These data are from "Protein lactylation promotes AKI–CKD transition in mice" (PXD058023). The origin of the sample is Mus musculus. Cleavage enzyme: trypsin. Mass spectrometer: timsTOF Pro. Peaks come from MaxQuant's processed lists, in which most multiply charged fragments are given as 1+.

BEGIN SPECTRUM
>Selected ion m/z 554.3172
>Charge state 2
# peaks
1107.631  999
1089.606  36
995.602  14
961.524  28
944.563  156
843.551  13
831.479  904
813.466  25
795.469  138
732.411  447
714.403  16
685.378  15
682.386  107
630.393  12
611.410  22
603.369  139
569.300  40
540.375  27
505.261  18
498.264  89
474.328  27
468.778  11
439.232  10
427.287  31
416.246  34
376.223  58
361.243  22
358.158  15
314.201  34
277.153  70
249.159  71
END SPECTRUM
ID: YLVEEIK(hib)K
ID confidence: 90%
Calculated mass: 1106.6223 Da; Precursor mass error: -2.2 ppm; Bond coverage: 7 of 7; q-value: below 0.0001; Protein: Cysteine sulfinic acid decarboxylase (Csad, Q9DBE0); Protein positions: 390-397; Neutral mass: 1106.620 Da
Annotation: 249.159 a2, 277.153 b2, 358.158 int. VEE, 361.243 y2, 376.223 b3, 416.246 y6(2+), 474.328 y3, 505.261 b4, 603.369 y4, 714.403 y5-18, 732.411 y5, 813.466 y6-18, 831.479 y6, 944.563 y7, 961.524 b7, 1107.631 precursor